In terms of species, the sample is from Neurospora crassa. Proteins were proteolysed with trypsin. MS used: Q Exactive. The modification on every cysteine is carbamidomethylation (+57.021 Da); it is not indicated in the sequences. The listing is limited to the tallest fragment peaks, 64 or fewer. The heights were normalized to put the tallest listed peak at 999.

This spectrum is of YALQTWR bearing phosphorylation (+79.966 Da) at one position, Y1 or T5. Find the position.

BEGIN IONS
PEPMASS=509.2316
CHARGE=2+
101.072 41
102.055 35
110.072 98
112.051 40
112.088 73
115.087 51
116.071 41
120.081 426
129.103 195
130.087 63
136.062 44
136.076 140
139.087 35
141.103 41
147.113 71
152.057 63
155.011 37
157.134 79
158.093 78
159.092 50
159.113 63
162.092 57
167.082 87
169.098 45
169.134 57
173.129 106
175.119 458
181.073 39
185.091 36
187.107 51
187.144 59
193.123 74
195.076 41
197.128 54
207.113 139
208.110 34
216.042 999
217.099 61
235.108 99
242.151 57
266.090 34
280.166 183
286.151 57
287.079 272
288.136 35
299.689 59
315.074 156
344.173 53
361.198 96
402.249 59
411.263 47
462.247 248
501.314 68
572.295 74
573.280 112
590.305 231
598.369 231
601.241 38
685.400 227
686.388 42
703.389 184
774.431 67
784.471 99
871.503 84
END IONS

For y3+ at 462.247, y4+ at 590.305 and y5+ at 703.389, Y1 gives a match and placement on T5 gives none. The site is Y1: Y[Phospho]ALQTWR.

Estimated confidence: 99%
Peak assignments: 101.072 -> imm Q; 112.088 -> imm R-NH3; 136.076 -> imm Y; 158.093 -> y1-NH3+; 159.092 -> imm W; 175.119 -> y1+; 216.042 -> a1+; 242.151 -> LQ internal; 287.079 -> a2+; 288.136 -> TW internal; 315.074 -> b2+; 344.173 -> y2-NH3+; 361.198 -> y2+; 462.247 -> y3+; 572.295 -> y4-H2O+; 573.280 -> y4-NH3+; 590.305 -> y4+; 703.389 -> y5+; 774.431 -> y6+